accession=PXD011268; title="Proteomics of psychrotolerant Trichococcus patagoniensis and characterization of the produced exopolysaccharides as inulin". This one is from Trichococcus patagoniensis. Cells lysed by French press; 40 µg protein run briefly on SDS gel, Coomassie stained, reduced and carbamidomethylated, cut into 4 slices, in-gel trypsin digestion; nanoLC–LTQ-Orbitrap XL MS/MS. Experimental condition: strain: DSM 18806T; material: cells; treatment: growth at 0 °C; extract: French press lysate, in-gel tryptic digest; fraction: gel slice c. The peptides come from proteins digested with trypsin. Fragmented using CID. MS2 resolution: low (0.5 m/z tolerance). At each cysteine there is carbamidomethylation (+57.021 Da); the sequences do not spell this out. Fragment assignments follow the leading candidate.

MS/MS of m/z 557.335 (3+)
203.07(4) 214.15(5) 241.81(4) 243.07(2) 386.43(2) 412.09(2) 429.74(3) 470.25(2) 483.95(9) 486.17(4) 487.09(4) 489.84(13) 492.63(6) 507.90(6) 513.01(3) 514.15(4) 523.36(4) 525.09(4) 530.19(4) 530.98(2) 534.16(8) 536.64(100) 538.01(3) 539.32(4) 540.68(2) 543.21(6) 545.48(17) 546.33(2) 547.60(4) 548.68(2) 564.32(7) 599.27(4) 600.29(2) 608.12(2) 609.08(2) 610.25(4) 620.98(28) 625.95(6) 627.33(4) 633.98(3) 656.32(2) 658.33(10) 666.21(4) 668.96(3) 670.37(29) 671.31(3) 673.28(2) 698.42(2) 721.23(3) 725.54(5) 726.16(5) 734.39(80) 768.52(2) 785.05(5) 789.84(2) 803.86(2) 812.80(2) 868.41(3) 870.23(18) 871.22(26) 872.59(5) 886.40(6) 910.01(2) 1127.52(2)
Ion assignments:
| m/z | ion |
|---|---|
| 530.19 | y(5) |
| 658.33 | y(6) +Q |
| 886.40 | y(8) +DI |
| 507.90 | y(9)(2+) +K |
| 1127.52 | y(10) +L |
| 564.32 | y(10)(2+) |
| 620.98 | y(11)(2+) +I |
| 734.39 | y(13)(2+) +QV |
| 489.84 | y(13)(3+) |
| 785.05 | y(14)(2+) +T |
| 203.07 | b(2) +TT |
| 543.21 | b(5) +QVI |
| 656.32 | b(6) +L |
| 243.07 | y(2)-NH3 |
| 483.95 | y(13)-H2O(3+) |
| 670.37 | y(12)(2+) or b(12)(2+) |
Peptide: TTQVILKDIQQAALK
Chance of being right: 99%
Modifications: none
Calculated monoisotopic mass: 1668.9774 Da
Explained intensity: 41%
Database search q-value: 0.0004
Protein: Large ribosomal subunit protein bL25 (rplY, A0A2T5IE17)
Precursor neutral mass: 1668.983 Da